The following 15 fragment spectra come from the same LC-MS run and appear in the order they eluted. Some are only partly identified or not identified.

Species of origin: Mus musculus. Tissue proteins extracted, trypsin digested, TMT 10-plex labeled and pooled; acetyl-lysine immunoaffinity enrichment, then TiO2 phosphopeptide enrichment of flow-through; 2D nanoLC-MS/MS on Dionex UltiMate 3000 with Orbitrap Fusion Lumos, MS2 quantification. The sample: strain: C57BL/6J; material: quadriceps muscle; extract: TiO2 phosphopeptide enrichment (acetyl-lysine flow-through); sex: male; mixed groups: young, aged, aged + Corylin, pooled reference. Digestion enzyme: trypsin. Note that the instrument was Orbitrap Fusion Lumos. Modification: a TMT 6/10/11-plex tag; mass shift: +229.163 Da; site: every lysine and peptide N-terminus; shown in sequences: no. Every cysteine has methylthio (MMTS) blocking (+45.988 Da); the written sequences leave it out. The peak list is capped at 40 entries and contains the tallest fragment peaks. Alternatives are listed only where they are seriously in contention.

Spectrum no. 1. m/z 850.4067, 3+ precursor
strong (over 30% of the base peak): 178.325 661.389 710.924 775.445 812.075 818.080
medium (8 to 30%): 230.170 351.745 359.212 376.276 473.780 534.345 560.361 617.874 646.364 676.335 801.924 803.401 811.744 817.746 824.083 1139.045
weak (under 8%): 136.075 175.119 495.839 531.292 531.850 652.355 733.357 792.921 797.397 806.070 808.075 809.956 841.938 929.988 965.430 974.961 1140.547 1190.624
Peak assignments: 175.119 (y(1)); 351.745 (y(4)++); 473.780 (y(6)++); 531.292 (y(7)++); 1190.624 (y(8)); 652.355 (y(9)++); 359.212 (b(1)); 676.335 (b(4)); 817.746 (parent-H3PO4+++); 230.170 (tag ion)
Ranking:
  ESTES(+79.97)SNTTIEDEDVKAR, probability 40%
  ESTESS(+79.97)NTTIEDEDVKAR, probability 25%
  ESTESSNT(+79.97)TIEDEDVKAR, probability 5%
  ESTESSNTT(+79.97)IEDEDVKAR, probability 5%
The fragments leave the site open.

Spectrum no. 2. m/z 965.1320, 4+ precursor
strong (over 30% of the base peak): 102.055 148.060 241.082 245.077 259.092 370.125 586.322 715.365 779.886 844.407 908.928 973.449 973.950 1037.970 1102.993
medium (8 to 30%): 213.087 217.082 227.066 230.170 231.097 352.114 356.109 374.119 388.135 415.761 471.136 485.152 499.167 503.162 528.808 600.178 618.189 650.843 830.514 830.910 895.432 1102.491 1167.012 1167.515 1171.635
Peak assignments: 148.060 (y(1)); 830.514 (b(3)); 415.761 (b(3)++); 528.808 (b(5)++); 1171.635 (b(6)); 586.322 (b(6)++); 650.843 (b(7)++); 715.365 (b(8)++); 779.886 (b(9)++); 844.407 (b(10)++); 908.928 (b(11)++); 973.449 (b(12)++); 1037.970 (b(13)++); 1102.491 (b(14)++); 1167.012 (b(15)++); 259.092 (y(2)-H2O); 374.119 (y(3)-H2O); 503.162 (y(4)-H2O); 217.082 (ED-CO internal); 227.066 (ED-H2O internal); 245.077 (ED internal); 370.125 (EEE-H2O internal); 388.135 (EEE internal); 102.055 (imm. E); 230.170 (tag ion); 973.950 (b(12)++ iso1); 1102.993 (b(14)++ iso1); 1167.515 (b(15)++ iso1)
Ranking:
  KNEPEDEEEEEEEEEEEDDEEEEEDEE, probability 99%
Modifications: only the fixed ones
Monoisotopic mass: 3856.4867 Da
Matched intensity: 79%

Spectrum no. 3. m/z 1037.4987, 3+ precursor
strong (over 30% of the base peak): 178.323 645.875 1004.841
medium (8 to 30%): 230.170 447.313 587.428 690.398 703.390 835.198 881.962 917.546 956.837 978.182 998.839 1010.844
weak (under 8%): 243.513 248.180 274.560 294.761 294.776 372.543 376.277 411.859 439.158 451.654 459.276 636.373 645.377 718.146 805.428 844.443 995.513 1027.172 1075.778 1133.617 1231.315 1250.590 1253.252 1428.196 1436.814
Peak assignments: 376.277 (y(1)); 447.313 (y(2)); 690.398 (y(5)); 805.428 (y(6)); 645.875 (y(9)++); 703.390 (y(10)++); 881.962 (y(13)++); 587.428 (b(1)); 917.546 (b(5)); 459.276 (b(5)++); 1250.590 (b(8)-H3PO4); 1004.841 (parent-H3PO4+++); 230.170 (tag ion)
Ranking:
  KGTGDCS(+79.97)DEEVDGKADGADAK, probability 90%
Modifications: phosphorylation on S7
Monoisotopic mass: 3109.4756 Da
Matched intensity: 49%

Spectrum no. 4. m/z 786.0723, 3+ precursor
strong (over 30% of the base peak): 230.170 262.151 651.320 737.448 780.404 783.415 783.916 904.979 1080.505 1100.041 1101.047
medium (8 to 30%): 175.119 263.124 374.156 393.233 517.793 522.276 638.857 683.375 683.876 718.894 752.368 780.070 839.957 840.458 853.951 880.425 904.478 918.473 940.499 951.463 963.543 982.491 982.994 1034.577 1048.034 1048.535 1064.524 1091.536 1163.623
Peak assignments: 175.119 (y(1)); 262.151 (y(2)); 963.543 (y(6)); 1034.577 (y(7)); 517.793 (y(7)++); 1163.623 (y(8)); 638.857 (y(9)++); 982.491 (y(15)++); 393.233 (b(1)); 522.276 (b(2)); 651.320 (b(3)); 752.368 (b(4)); 880.425 (b(5)); 951.463 (b(6)); 1080.505 (b(7)); 1048.034 (b(14)++); 780.070 (parent-H2O+++); 780.404 (parent-NH3+++); 230.170 (tag ion); 982.994 (y(15)++ iso1); 1048.535 (b(14)++ iso1)
Ranking:
  YEETQAELEASQKESR, probability 99%
Modifications: only the fixed ones
Monoisotopic mass: 2355.1960 Da
Matched intensity: 47%

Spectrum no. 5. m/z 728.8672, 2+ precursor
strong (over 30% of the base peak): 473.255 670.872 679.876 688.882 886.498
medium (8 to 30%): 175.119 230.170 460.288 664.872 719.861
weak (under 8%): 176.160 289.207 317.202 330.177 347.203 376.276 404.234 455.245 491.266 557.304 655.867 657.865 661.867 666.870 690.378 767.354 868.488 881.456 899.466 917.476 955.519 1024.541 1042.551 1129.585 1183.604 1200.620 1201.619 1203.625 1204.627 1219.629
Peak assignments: 175.119 (y(1)); 347.203 (y(3)); 460.288 (y(4)); 690.378 (y(6)); 886.498 (y(8)); 317.202 (b(1)); 404.234 (b(2)); 767.354 (b(5)); 330.177 (y(3)-NH3); 868.488 (y(8)-H2O); 955.519 (y(9)-H3PO4); 1042.551 (y(10)-H3PO4); 473.255 (b(3)-H3PO4); 899.466 (b(7)-H3PO4); 289.207 (a(1)); 679.876 (parent-H3PO4++); 719.861 (parent-H2O++); 230.170 (tag ion)
Ranking:
  SSS(+79.97)PVTELTAR, probability 99%
Modifications: phosphorylation on S3
Monoisotopic mass: 1455.7173 Da
Matched intensity: 53%

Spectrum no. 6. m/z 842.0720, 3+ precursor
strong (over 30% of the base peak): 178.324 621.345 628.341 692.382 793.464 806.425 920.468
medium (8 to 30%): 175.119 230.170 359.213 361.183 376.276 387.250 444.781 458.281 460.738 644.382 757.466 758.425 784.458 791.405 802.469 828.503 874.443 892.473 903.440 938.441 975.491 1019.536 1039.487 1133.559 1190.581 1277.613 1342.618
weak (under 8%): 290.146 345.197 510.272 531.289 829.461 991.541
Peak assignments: 175.119 (y(1)); 290.146 (y(2)); 361.183 (y(3)); 531.289 (y(5)); 628.341 (y(6)); 791.405 (y(7)); 345.197 (b(1)); 458.281 (b(2)); 621.345 (b(3)); 692.382 (b(4)); 806.425 (b(5)); 903.440 (y(18)-H3PO4++); 230.170 (tag ion)
Ranking:
  DLYANT(+79.97)VLSGGTTMYPGIADR, probability 35%
  DLYANT(+79.97)VLSGGTTMYPGLADR, probability 35%
  DLYANTVLS(+79.97)GGTTMYPGIADR, probability 10%
  DLYANTVLSGGTT(+79.97)MYPGIADR, probability 5%

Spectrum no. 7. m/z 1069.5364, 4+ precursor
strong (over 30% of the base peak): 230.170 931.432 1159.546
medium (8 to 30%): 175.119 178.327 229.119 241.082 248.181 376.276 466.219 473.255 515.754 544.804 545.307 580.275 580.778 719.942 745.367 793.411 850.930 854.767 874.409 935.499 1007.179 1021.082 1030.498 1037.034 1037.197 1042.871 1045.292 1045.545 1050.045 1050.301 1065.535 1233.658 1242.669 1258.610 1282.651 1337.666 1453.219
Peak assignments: 376.276 (y(1)); 793.411 (y(9)++); 850.930 (y(10)++); 854.767 (y(15)+++); 473.255 (b(2)); 745.367 (b(6)); 874.409 (b(7)); 931.432 (b(8)); 1030.498 (b(9)); 1159.546 (b(10)); 1258.610 (b(11)); 230.170 (tag ion)
Ranking:
  NETGGGEGVEVLVNEPYEKDDGEKGQY(+79.97)THK, probability 65%
  NETGGGEGVEVLVNEPYEKDDGEKGQYT(+79.97)HK, probability 25%
The fragments leave the site open.

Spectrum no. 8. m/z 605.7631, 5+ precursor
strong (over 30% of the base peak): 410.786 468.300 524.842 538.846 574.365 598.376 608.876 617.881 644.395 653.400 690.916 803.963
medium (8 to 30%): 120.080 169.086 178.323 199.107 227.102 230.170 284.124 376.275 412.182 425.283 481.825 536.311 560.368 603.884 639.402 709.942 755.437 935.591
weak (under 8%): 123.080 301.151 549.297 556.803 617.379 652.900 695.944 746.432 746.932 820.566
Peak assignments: 376.275 (y(1)); 820.566 (y(3)); 410.786 (y(3)++); 935.591 (y(4)); 468.300 (y(4)++); 524.842 (y(5)++); 598.376 (y(6)++); 690.916 (y(8)++); 755.437 (y(9)++); 803.963 (y(10)++); 536.311 (y(10)+++); 425.283 (b(3)++); 481.825 (b(4)++); 538.846 (b(5)++); 574.365 (b(6)++); 617.881 (b(7)++); 653.400 (b(8)++); 709.942 (b(9)++); 746.432 (y(9)-H2O++); 608.876 (b(7)-H2O++); 644.395 (b(8)-H2O++); 199.107 (PE-CO internal); 227.102 (PE internal); 284.124 (PEG internal); 412.182 (PEGQ internal); 120.080 (imm. F); 230.170 (tag ion); 746.932 (y(9)-H2O++ iso1)
Ranking:
  YKVLNASAIPEGQFIDSKK, probability 99%
Modifications: only the fixed ones
Monoisotopic mass: 3023.7831 Da
Matched intensity: 86%

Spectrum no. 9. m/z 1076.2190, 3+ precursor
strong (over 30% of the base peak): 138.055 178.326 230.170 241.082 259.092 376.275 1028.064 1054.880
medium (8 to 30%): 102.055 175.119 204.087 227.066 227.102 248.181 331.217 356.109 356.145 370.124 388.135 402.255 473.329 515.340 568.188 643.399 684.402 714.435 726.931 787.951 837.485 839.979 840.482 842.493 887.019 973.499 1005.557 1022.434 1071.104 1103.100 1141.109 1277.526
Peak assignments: 175.119 (y(1)); 1022.434 (y(8)); 331.217 (b(1)); 402.255 (b(2)); 515.340 (b(3)); 643.399 (b(4)); 714.435 (b(5)); 842.493 (b(7)); 1005.557 (b(8)); 787.951 (b(11)++); 837.485 (b(12)++); 887.019 (b(13)++); 1103.100 (b(17)++); 1277.526 (y(11)-CH4SO); 1054.880 (parent-CH4SO+++); 102.055 (imm. E); 230.170 (tag ion)
Ranking:
  TAIQAAGYPDKVVIGM(+15.99)DVAASEFY(+79.97)R, probability 85%
  TAIQAAGYPDKVVIGM(+15.99)DVAAS(+79.97)EFYR, probability 15%
The fragments leave the site open.
Modifications: oxidation on M16 and phosphorylation on Y24
Monoisotopic mass: 3225.6187 Da
Matched intensity: 43%

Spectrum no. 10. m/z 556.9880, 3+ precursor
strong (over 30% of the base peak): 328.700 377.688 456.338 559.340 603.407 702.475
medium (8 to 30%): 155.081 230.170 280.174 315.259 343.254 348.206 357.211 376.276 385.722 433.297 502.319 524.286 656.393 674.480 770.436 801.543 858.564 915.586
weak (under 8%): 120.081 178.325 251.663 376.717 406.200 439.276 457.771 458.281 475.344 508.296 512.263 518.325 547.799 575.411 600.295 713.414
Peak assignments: 376.276 (y(1)); 433.297 (y(2)); 600.295 (y(3)); 377.688 (y(5)++); 406.200 (y(6)++); 343.254 (b(1)); 456.338 (b(2)); 603.407 (b(3)); 702.475 (b(4)); 801.543 (b(5)); 858.564 (b(6)); 915.586 (b(7)); 502.319 (y(3)-H3PO4); 251.663 (y(3)-H3PO4++); 559.340 (y(4)-H3PO4); 280.174 (y(4)-H3PO4++); 656.393 (y(5)-H3PO4); 328.700 (y(5)-H3PO4++); 713.414 (y(6)-H3PO4); 357.211 (y(6)-H3PO4++); 770.436 (y(7)-H3PO4); 385.722 (y(7)-H3PO4++); 315.259 (a(1)); 575.411 (a(3)); 674.480 (a(4)); 155.081 (GP internal); 120.081 (imm. F); 230.170 (tag ion)
Ranking:
  IIFVVGGPGS(+79.97)GK, probability 99%
Modifications: phosphorylation on S10
Monoisotopic mass: 1667.9417 Da
Matched intensity: 90%

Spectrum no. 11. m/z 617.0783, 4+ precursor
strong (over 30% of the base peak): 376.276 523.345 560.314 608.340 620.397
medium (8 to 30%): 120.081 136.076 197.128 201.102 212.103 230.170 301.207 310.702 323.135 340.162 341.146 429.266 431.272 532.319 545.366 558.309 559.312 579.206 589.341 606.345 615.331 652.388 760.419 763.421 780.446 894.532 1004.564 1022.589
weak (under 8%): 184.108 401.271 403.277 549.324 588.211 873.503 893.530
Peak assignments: 376.276 (y(1)); 523.345 (y(2)); 620.397 (y(3)); 310.702 (y(3)++); 549.324 (b(3)); 606.345 (b(4)); 760.419 (b(6)); 873.503 (b(7)); 212.103 (GPG internal); 120.081 (imm. F); 136.076 (imm. Y); 230.170 (tag ion)
Ranking:
  YGVGPGITS(+79.97)ASVVANYPFK, probability 25%
  YGVGPGITSAS(+79.97)VVANYPFK, probability 25%
  YGVGPGITSASVVANY(+79.97)PFK, probability 25%
  YGVGPGIT(+79.97)SASVVANYPFK, probability 15%
The fragments leave the site open.

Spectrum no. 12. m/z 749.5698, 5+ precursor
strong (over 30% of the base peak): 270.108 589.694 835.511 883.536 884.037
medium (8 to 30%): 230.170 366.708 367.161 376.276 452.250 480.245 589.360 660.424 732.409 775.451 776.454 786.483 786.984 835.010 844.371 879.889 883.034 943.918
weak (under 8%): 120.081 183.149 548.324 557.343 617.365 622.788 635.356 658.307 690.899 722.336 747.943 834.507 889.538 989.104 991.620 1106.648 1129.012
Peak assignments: 376.276 (y(1)); 548.324 (y(3)); 635.356 (y(4)); 732.409 (y(5)); 366.708 (y(5)++); 622.788 (b(9)++); 658.307 (b(10)++); 722.336 (b(11)++); 844.371 (b(13)++); 879.889 (b(14)++); 943.918 (b(15)++); 1129.012 (b(19)++); 230.170 (tag ion)
Ranking:
  EEGGENRDQAQEDAQVAAEILEIADTPSGDK, probability 90%
Modifications: only the fixed ones
Monoisotopic mass: 3742.8175 Da
Matched intensity: 22%

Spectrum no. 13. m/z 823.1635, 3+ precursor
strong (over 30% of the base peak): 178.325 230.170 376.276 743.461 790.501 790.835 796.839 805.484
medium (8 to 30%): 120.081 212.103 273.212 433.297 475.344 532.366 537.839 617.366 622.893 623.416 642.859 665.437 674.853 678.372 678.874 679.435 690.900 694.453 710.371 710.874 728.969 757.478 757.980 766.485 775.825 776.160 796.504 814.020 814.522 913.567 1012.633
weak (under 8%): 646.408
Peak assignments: 376.276 (y(1)); 433.297 (y(2)); 532.366 (y(3)); 646.408 (y(4)); 743.461 (y(5)); 913.567 (y(7)); 1012.633 (y(8)); 537.839 (b(6)-H3PO4++); 622.893 (b(8)-H3PO4++); 679.435 (b(9)-H3PO4++); 728.969 (b(10)-H3PO4++); 757.478 (b(11)-H3PO4++); 814.020 (b(12)-H3PO4++); 790.501 (parent-H3PO4+++); 120.081 (imm. F); 230.170 (tag ion); 757.980 (b(11)-H3PO4++ iso1); 814.522 (b(12)-H3PO4++ iso1)
Ranking:
  FGTS(+79.97)LKIGIVGLPNVGK, probability 60%
  FGT(+79.97)SLKIGIVGLPNVGK, probability 35%
The fragments leave the site open.

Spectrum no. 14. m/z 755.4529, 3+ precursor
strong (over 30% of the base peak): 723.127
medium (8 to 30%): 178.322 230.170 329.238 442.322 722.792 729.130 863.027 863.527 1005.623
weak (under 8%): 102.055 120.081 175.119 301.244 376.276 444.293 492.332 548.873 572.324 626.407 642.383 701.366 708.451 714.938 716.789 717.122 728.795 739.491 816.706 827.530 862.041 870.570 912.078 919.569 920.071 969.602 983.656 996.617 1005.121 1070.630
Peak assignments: 175.119 (y(1)); 444.293 (y(4)); 329.238 (b(1)); 442.322 (b(2)); 626.407 (b(4)); 739.491 (b(5)); 1070.630 (b(8)); 827.530 (b(11)++); 870.570 (y(6)-H3PO4); 983.656 (y(7)-H3PO4); 492.332 (y(7)-H3PO4++); 548.873 (y(8)-H3PO4++); 863.027 (y(14)-H3PO4++); 919.569 (y(15)-H3PO4++); 862.041 (b(12)-H3PO4++); 301.244 (a(1)); 722.792 (parent-H3PO4+++); 102.055 (imm. E); 230.170 (tag ion); 863.527 (y(14)-H3PO4++ iso1); 920.071 (y(15)-H3PO4++ iso1)
Ranking:
  VLPSITTEILKS(+79.97)VVAR, probability 99%
Modifications: phosphorylation on S12
Monoisotopic mass: 2263.3322 Da
Matched intensity: 41%

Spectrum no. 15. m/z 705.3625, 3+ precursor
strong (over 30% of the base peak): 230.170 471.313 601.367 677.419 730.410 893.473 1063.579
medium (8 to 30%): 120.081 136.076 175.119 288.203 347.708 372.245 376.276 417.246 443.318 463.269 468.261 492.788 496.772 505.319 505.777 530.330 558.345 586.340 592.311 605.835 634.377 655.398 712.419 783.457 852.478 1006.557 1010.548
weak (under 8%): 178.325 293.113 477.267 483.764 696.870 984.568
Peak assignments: 175.119 (y(1)); 288.203 (y(2)); 417.246 (y(3)); 530.330 (y(4)); 601.367 (y(5)); 730.410 (y(6)); 893.473 (y(7)); 1006.557 (y(8)); 1063.579 (y(9)); 372.245 (b(2)); 471.313 (b(3)); 655.398 (b(5)); 712.419 (b(6)); 783.457 (b(7)); 852.478 (b(8)-H3PO4); 1010.548 (b(10)-H3PO4); 443.318 (a(3)); 293.113 (YE internal); 136.076 (imm. Y); 230.170 (tag ion)
Ranking:
  AAVPSGAS(+79.97)TGIYEALELR, probability 80%
  AAVPSGAST(+79.97)GIYEALELR, probability 20%
The fragments leave the site open.